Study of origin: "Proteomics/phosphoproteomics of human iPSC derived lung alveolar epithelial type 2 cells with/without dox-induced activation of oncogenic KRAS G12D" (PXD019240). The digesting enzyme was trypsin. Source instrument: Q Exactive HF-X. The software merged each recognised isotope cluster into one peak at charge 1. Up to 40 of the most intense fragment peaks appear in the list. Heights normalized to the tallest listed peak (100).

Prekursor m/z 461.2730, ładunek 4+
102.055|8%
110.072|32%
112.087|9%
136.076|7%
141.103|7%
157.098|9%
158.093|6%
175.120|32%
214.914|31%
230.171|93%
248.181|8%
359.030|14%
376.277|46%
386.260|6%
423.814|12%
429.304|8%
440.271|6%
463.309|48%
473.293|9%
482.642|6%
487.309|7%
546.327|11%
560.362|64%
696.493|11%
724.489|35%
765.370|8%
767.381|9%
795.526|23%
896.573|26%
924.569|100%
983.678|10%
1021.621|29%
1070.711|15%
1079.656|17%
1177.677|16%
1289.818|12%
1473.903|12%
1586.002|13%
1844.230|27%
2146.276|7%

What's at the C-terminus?
K (lysine).

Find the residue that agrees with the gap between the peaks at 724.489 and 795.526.
Difference 71.037, in line with alanine (A) (residue mass 71.037).

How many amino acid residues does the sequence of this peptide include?
It contains 11 residues.

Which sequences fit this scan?
(+229.16)-K(+229.16)HAEPSSSPSK(+229.16) - very strong, 99%

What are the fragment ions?
b4	924.57
cleaved tag	230.17
y3	560.36
y2	463.31
y1	376.28
b2	724.49
immonium H	110.07
b5	1021.62
a4	896.57
b3	795.53
b7-H2O	1177.68
a2	696.49
immonium E	102.06

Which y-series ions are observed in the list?
y1, y2 and y3.

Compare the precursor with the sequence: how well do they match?
Using the theoretical m/z of 461.2727, one obtains an error of +0.7 ppm.

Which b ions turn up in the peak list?
b2, b3, b4 and b5.

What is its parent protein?
USP6 N-terminal-like protein (USP6NL, Q92738), residues 588 to 598.